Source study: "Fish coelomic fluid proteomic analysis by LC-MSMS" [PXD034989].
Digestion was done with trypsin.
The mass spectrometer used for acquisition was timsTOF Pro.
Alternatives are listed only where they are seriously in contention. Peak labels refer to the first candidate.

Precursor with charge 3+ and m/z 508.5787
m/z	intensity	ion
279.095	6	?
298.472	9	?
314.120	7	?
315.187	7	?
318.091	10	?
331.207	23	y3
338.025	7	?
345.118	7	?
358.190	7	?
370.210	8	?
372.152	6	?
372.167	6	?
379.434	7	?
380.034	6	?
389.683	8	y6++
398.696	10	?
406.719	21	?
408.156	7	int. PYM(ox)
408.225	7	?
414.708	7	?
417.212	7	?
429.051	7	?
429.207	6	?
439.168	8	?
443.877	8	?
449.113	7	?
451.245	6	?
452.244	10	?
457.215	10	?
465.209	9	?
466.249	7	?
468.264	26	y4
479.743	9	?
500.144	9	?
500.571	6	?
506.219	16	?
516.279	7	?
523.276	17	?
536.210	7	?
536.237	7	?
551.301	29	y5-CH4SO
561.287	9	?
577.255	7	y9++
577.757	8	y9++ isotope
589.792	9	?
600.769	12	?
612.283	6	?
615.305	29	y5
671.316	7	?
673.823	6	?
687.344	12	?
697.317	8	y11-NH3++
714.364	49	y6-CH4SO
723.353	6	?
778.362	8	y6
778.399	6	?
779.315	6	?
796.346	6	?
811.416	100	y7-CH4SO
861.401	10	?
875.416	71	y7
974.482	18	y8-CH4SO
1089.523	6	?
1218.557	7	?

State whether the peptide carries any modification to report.
Yes (oxidation on M8).

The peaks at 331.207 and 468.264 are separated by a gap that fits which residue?
The spacing of 137.057 matches histidine (H), whose residue mass is 137.059.

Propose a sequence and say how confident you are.
IKEDYPYM(ox)HGVR 99%

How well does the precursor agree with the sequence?
Calculated m/z 508.5819 implies an error of -6.3 ppm.